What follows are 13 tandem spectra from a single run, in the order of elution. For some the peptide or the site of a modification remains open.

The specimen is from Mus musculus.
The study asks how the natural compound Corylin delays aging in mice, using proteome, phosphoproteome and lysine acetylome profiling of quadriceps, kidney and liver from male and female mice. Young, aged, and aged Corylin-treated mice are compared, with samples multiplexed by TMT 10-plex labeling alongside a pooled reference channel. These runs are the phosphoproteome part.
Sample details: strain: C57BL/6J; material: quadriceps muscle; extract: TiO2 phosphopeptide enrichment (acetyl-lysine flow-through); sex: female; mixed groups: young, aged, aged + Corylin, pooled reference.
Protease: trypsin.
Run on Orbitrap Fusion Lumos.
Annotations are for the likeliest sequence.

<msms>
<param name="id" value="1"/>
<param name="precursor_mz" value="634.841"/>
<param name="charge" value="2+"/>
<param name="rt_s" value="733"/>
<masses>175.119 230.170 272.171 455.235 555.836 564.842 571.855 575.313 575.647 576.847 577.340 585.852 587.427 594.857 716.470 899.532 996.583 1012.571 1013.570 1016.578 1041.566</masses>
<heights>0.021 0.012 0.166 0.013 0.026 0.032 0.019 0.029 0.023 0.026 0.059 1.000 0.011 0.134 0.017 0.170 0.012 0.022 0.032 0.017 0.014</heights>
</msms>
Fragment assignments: 175.119 = y1 +R | 272.171 = y2 +P | 587.427 = b1 +(tmt)-K(tmt) | 716.470 = b2 +E | 455.235 = y5-H3PO4 | 899.532 = b5-H3PO4 | 996.583 = b6-H3PO4 | 585.852 = parent-H3PO4²⁺ | 230.170 = tag ion
Peptide candidates:
#1 (tmt)-K(tmt)EGGS(ph)PR | 60%
#2 none of these | 40%

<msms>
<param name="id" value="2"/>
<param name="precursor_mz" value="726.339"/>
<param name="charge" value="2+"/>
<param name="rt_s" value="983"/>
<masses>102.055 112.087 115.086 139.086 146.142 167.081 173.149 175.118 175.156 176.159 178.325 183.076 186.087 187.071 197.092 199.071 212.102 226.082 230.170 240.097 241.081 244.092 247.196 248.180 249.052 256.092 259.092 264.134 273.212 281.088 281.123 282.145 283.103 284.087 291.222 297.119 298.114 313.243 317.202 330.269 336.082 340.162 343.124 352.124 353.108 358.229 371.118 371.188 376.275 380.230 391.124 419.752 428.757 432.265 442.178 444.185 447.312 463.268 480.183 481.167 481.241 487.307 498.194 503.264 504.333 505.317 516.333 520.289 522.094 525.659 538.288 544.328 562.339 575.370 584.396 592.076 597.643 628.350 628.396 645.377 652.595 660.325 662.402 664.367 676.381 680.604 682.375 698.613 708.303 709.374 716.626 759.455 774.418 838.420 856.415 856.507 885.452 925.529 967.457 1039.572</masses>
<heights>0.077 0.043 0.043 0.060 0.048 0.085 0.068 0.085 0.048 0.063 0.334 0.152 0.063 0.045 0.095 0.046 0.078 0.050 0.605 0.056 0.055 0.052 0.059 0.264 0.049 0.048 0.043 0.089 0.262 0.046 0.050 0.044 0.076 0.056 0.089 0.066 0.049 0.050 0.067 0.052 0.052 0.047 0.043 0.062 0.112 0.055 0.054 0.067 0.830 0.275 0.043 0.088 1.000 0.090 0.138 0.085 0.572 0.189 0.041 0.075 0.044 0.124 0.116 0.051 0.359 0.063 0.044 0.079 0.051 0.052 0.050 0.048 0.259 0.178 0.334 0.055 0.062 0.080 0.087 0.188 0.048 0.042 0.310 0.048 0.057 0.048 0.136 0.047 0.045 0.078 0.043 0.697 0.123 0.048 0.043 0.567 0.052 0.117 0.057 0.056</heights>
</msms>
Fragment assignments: 376.275 = y1 +K(tmt) | 504.333 = y2 +Q | 575.370 = y3 +A | 662.402 = y4 +S | 759.455 = y5 +P | 380.230 = y5²⁺ | 856.507 = y6 +P | 428.757 = y6²⁺ | 487.307 = y2-NH3 | 645.377 = y4-NH3 | 419.752 = y6-H2O²⁺ | 925.529 = y7-H3PO4 | 463.268 = y7-H3PO4²⁺ | 1039.572 = y8-H3PO4 | 520.289 = y8-H3PO4²⁺ | 183.076 = b2-H2O | 297.119 = b3-H2O | 498.194 = b5-H3PO4 | 102.055 = a1 | 186.087 = internal AN | 264.134 = internal PPS-H2O | 282.145 = internal PPS | 481.241 = internal PPSAQ | 230.170 = tag ion
Peptide candidates:
#1 (ac)-SANNS(ph)PPSAQK(tmt) | 95%
Elemental formula: C54[13C]4H96N16[15N]O24P
Share of listed intensity explained: 50%

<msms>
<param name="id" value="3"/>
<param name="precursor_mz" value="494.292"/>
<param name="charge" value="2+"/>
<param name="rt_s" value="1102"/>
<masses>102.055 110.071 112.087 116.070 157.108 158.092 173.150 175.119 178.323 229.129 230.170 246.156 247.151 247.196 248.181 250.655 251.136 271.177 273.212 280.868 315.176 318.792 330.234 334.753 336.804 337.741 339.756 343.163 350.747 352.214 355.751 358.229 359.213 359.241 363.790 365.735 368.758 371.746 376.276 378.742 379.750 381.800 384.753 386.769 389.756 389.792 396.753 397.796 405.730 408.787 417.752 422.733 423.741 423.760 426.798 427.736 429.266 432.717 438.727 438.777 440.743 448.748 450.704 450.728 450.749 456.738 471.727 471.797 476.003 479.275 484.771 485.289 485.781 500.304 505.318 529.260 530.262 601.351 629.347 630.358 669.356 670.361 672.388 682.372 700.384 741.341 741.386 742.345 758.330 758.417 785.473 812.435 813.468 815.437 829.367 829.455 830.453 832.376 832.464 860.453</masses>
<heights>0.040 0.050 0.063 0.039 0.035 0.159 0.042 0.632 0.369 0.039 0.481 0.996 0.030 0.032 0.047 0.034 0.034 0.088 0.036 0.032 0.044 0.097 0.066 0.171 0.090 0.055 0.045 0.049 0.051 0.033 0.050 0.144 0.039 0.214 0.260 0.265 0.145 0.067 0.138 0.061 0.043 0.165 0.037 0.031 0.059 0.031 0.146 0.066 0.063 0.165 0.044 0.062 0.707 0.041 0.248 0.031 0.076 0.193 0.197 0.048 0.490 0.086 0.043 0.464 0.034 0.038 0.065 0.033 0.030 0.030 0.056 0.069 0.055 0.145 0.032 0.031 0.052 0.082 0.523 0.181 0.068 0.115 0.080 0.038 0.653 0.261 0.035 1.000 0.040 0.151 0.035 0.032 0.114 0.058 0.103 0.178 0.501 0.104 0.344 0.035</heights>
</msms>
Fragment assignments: 175.119 = y1 +R | 359.241 = y3 +AI | 630.358 = y6 +AAE | 358.229 = b1 +(tmt)-Q | 429.266 = b2 +A | 500.304 = b3 +A | 629.347 = b4 +E | 700.384 = b5 +A | 813.468 = b6 +I | 157.108 = y1-H2O | 158.092 = y1-NH3 | 271.177 = y2-NH3 | 682.372 = b5-H2O | 330.234 = a1 | 601.351 = a4 | 672.388 = a5 | 785.473 = a6 | 485.289 = parent-H2O²⁺ | 485.781 = parent-NH3²⁺ | 343.163 = internal AAEA | 102.055 = imm. E | 112.087 = imm. R-NH3 | 230.170 = tag ion
Peptide candidates:
#1 (tmt)-QAAEAIR | 60%
#2 none of these | 40%

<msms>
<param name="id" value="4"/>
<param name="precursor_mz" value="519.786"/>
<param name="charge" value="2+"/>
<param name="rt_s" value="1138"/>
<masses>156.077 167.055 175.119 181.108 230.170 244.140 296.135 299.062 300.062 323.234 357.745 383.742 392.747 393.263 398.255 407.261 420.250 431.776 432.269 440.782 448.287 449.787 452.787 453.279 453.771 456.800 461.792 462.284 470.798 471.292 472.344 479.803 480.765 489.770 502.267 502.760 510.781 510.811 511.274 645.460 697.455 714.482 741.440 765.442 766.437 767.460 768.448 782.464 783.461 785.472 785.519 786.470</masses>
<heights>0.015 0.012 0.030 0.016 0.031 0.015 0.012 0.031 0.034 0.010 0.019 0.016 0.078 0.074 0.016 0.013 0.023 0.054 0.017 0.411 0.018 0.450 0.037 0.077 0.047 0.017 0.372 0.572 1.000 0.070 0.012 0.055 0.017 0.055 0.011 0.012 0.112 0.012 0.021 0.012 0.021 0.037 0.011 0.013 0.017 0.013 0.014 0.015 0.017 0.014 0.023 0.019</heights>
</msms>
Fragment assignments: none made
Peptide candidates: no confident match

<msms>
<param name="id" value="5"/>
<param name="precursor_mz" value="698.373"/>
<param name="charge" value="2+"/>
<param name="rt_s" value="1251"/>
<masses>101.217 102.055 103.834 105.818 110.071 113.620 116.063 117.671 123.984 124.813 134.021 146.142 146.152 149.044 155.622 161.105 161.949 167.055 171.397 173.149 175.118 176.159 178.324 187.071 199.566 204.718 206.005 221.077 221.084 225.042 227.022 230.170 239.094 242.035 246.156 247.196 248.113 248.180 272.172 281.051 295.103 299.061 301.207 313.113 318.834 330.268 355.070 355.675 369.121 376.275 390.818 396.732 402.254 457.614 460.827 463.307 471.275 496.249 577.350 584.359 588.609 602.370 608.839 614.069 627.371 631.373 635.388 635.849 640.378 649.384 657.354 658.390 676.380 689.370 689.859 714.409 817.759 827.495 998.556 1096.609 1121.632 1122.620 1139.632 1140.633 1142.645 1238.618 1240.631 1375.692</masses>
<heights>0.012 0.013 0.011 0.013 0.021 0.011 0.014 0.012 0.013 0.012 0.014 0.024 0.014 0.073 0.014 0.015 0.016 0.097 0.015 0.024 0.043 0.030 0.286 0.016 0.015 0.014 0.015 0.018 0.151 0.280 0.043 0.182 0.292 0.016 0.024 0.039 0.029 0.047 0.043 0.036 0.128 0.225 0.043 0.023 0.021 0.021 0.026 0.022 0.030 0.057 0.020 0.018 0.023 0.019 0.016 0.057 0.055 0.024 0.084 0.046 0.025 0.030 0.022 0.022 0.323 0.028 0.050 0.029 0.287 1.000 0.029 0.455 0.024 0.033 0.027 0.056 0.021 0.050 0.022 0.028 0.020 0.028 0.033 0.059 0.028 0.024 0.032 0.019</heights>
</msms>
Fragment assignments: 376.275 = y1 +K(tmt) | 463.307 = y2 +S | 577.350 = y3 +N | 714.409 = y4 +H | 827.495 = y5 +L | 301.207 = b1 +(tmt)-A | 402.254 = b2 +T | 471.275 = b3-H3PO4 | 584.359 = b4-H3PO4 | 649.384 = parent-H3PO4²⁺ | 689.370 = parent-H2O²⁺ | 689.859 = parent-NH3²⁺ | 110.071 = imm. H | 230.170 = tag ion
Peptide candidates:
#1 (tmt)-ATS(ph)LHNSK(tmt) | 95%
Elemental formula: C51[13C]8H101N14[15N]2O20P
Share of listed intensity explained: 30%

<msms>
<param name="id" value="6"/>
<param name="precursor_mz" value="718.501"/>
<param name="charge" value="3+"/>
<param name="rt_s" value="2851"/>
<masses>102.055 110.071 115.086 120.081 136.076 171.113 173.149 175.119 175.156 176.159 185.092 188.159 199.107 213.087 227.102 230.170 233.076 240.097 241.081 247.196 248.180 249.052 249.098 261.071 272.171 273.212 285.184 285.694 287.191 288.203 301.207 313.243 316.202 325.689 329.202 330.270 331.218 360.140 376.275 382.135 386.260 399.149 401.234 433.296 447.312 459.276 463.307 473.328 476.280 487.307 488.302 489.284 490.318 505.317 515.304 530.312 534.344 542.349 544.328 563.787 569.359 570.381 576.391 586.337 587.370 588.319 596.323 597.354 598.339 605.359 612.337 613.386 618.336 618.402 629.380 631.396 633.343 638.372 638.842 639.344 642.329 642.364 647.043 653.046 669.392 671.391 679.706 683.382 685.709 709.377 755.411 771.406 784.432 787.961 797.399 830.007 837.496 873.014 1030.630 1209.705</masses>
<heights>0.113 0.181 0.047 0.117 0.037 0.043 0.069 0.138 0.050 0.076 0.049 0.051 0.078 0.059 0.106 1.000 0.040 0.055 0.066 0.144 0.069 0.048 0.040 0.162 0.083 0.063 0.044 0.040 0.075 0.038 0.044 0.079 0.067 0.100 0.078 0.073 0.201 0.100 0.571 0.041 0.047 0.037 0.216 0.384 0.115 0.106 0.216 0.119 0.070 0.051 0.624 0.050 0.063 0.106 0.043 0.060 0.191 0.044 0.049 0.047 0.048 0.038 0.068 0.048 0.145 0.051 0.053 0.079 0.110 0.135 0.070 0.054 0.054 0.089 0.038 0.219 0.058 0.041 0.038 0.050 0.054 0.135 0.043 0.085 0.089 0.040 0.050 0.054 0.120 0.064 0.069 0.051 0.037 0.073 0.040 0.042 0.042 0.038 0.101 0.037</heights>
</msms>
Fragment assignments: none made
Peptide candidates: no peptide assigned

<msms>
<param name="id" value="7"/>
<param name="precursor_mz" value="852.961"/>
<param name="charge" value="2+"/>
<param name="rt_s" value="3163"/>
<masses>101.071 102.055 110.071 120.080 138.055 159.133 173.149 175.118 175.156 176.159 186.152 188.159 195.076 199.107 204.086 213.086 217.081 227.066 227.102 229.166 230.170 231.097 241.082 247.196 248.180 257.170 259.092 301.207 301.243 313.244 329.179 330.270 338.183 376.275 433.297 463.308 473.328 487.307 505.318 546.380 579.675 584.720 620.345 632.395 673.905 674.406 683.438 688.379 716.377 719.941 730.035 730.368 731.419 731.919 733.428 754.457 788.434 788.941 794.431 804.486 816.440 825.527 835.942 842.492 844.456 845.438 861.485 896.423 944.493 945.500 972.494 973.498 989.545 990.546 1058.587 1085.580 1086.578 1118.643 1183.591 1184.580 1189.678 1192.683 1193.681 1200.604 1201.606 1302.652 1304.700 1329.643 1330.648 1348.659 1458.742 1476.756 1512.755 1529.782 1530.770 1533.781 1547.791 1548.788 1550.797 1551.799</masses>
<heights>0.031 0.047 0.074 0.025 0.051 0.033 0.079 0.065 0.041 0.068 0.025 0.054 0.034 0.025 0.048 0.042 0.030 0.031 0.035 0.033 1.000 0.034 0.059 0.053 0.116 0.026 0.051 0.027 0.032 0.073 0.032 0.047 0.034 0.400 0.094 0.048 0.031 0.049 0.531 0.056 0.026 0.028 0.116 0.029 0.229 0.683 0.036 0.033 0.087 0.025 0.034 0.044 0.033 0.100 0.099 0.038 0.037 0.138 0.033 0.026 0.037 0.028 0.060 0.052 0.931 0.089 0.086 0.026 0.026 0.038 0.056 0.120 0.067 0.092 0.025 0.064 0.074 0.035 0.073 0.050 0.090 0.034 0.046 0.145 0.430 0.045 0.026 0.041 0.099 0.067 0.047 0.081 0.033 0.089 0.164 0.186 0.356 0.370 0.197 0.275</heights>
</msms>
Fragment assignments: none made
Peptide candidates: unknown

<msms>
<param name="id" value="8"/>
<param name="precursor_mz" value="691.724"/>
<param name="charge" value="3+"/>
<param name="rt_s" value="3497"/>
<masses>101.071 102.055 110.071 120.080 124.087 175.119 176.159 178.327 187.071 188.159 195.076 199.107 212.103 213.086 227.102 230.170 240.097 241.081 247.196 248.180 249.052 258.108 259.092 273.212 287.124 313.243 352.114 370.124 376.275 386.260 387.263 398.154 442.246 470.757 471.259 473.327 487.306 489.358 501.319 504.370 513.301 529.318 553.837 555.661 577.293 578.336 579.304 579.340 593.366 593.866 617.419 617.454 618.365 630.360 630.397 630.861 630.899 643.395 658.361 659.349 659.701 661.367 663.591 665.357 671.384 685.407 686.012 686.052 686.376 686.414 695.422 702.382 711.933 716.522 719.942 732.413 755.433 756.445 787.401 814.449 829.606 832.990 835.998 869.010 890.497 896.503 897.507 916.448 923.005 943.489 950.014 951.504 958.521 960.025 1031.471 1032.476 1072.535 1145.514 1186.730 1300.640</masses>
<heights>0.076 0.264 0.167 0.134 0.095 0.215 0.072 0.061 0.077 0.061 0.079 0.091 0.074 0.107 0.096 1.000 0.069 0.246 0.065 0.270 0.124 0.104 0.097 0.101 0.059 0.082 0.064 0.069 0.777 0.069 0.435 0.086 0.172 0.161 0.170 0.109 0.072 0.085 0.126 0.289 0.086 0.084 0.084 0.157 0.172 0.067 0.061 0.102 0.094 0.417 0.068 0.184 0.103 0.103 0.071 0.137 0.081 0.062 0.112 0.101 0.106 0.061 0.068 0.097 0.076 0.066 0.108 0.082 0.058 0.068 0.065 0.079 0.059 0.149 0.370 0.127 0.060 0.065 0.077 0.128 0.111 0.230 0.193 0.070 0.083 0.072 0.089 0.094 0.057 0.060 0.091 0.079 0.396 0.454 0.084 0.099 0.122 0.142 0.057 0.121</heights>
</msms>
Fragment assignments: none made
Peptide candidates: not identified

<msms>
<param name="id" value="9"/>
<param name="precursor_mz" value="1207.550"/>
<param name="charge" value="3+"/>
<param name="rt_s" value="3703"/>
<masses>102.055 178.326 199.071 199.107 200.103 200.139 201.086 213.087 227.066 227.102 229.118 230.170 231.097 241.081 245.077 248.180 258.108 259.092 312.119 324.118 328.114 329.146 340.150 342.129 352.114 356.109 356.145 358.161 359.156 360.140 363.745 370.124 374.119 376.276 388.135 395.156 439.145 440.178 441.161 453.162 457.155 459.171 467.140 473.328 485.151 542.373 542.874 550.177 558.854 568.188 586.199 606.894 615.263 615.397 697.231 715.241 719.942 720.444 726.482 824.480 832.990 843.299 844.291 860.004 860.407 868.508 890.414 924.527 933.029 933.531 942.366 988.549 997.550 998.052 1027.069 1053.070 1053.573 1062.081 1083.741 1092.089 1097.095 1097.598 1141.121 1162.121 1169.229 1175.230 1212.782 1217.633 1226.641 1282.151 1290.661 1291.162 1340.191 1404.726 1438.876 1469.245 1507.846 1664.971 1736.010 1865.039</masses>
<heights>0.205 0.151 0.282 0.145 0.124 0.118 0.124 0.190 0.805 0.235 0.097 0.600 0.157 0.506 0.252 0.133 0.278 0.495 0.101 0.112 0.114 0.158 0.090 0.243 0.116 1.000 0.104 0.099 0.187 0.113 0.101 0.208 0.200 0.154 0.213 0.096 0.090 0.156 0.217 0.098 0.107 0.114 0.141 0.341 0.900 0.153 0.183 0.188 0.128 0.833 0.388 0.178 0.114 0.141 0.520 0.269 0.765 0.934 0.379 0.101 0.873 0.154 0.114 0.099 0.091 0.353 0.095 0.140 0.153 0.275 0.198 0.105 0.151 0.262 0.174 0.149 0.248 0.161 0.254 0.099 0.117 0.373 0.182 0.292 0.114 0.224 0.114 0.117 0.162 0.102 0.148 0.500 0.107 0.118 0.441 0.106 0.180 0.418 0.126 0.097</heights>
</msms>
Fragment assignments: none made
Peptide candidates: not identified

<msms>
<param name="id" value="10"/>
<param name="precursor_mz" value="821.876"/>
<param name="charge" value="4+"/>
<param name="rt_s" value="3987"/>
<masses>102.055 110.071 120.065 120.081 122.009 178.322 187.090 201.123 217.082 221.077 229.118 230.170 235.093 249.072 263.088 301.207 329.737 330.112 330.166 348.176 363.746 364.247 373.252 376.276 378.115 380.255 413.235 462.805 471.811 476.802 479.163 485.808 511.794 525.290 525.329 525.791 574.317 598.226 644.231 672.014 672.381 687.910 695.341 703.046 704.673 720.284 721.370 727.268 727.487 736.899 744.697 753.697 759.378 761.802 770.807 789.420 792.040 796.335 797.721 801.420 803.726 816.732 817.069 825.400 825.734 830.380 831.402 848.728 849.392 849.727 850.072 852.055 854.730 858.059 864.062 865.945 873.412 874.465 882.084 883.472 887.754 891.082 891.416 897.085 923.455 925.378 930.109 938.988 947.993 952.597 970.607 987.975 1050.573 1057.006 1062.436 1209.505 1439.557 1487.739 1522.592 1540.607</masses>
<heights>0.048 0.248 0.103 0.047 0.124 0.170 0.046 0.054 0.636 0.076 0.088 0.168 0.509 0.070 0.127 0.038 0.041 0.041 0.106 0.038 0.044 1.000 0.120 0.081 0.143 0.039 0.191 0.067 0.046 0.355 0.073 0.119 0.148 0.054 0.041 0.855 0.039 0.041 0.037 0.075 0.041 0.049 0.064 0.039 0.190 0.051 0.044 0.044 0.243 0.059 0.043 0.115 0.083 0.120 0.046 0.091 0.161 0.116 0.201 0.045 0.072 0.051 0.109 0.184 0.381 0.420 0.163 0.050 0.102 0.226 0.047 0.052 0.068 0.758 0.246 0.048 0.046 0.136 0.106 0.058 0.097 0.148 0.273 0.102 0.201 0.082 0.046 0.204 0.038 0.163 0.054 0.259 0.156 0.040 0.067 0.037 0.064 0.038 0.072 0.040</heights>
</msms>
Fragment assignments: none made
Peptide candidates: unidentified

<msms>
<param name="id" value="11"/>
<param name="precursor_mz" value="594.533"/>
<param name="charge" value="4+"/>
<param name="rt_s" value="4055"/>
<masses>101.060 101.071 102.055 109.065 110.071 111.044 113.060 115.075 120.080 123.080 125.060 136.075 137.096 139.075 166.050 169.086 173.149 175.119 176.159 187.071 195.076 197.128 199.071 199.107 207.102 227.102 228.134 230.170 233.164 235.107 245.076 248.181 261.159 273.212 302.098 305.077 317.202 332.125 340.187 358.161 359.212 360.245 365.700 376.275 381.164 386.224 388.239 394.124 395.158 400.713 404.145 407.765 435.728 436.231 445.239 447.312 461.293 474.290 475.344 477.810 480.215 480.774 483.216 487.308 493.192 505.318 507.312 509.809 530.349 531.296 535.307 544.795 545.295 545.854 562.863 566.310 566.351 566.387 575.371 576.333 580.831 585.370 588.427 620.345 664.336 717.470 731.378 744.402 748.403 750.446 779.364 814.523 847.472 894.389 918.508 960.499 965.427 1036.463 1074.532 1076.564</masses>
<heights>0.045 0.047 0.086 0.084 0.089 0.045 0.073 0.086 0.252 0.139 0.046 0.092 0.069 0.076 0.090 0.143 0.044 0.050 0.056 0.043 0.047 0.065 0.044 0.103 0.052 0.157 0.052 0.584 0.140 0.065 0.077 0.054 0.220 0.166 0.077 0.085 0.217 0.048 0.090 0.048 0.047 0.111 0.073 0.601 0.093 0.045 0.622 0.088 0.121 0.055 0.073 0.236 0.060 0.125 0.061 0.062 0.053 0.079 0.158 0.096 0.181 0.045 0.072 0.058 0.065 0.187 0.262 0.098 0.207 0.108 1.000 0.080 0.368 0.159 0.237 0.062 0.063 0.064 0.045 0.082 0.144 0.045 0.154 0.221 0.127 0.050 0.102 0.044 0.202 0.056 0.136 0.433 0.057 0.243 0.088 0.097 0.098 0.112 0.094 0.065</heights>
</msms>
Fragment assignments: none made
Peptide candidates: unknown

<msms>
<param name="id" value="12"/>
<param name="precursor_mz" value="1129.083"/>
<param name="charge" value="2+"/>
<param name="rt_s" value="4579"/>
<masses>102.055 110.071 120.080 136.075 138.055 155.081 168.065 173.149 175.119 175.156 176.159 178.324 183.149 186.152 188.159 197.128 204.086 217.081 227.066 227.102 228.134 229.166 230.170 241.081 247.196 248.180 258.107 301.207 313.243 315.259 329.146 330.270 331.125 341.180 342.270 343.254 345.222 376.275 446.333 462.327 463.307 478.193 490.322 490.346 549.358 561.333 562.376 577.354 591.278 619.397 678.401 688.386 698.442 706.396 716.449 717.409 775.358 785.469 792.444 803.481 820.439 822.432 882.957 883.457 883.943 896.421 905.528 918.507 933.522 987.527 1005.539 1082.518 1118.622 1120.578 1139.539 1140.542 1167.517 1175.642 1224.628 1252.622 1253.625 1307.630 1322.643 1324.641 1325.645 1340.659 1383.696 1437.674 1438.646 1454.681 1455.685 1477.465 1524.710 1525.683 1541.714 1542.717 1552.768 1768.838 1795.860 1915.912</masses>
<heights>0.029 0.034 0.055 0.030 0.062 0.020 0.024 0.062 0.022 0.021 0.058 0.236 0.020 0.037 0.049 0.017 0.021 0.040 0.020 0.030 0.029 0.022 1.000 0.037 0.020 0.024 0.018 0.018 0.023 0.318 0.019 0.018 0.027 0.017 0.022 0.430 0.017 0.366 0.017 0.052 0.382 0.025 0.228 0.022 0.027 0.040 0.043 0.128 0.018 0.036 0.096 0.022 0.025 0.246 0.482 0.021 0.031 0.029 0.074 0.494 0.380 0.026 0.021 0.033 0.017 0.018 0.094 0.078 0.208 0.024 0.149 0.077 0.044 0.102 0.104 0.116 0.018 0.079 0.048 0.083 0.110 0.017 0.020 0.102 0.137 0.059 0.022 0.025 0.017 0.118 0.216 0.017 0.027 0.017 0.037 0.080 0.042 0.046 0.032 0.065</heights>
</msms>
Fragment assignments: 376.275 = y1 +K(tmt) | 463.307 = y2 +S | 562.376 = y3 +V | 619.397 = y4 +G | 716.449 = y5 +P | 803.481 = y6 +S | 918.507 = y7 +D | 1005.539 = y8 +S | 1118.622 = y9 +L | 1175.642 = y10 +G | 1324.641 = y11 +C(mmts) | 343.254 = b1 +(tmt)-I | 490.322 = b2 +F | 577.354 = b3 +S | 706.396 = b4 +E | 820.439 = b5 +N | 933.522 = b6 +I | 1082.518 = b7 +C(mmts) | 1139.539 = b8 +G | 1252.622 = b9 +L | 1454.681 = b11 +SD | 1541.714 = b12 +S | 698.442 = y5-H2O | 785.469 = y6-H2O | 987.527 = y8-H2O | 688.386 = b4-H2O | 315.259 = a1 | 462.327 = a2 | 549.358 = a3 | 678.401 = a4 | 792.444 = a5 | 905.528 = a6 | 1224.628 = a9 | 1120.578 = parent-NH3²⁺ | 155.081 = internal PG | 217.081 = internal SE | 228.134 = internal NI | 331.125 = internal SEN | 341.180 = internal SPGV | 478.193 = internal FSEN | 102.055 = imm. E | 120.080 = imm. F | 230.170 = tag ion | 1140.542 = b8+i | 1253.625 = b9+i | 1325.645 = y11+i
Peptide candidates:
#1 (tmt)-IFSENIC(mmts)GLSDSPGVSK(tmt) | 99%
Elemental formula: C92[13C]8H163N21[15N]2O31S2
Share of listed intensity explained: 78%

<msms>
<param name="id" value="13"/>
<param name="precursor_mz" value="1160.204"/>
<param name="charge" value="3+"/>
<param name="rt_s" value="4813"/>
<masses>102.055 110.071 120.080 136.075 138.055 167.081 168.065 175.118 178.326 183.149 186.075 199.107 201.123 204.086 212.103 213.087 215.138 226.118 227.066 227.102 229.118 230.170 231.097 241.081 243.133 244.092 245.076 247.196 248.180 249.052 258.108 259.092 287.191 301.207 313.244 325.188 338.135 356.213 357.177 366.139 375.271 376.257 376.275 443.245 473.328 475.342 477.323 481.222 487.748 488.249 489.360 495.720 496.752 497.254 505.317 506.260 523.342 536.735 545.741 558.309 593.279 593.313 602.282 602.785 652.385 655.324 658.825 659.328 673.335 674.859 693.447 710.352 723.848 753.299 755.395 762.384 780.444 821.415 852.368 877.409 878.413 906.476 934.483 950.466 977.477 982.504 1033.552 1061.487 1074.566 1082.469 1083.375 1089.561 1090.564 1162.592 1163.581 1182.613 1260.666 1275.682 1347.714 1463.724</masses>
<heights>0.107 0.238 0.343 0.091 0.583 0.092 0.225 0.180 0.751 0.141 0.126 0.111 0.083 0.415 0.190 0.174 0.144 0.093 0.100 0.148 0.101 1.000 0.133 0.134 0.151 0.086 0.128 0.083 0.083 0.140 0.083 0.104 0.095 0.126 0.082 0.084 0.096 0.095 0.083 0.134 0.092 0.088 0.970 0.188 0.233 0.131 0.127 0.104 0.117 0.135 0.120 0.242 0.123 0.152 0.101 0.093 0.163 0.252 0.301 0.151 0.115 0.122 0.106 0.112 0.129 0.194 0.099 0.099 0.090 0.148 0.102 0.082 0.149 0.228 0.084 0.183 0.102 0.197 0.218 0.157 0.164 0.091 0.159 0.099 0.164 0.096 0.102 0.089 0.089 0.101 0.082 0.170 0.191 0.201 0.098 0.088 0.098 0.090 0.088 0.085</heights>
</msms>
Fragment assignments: none made
Peptide candidates: not identified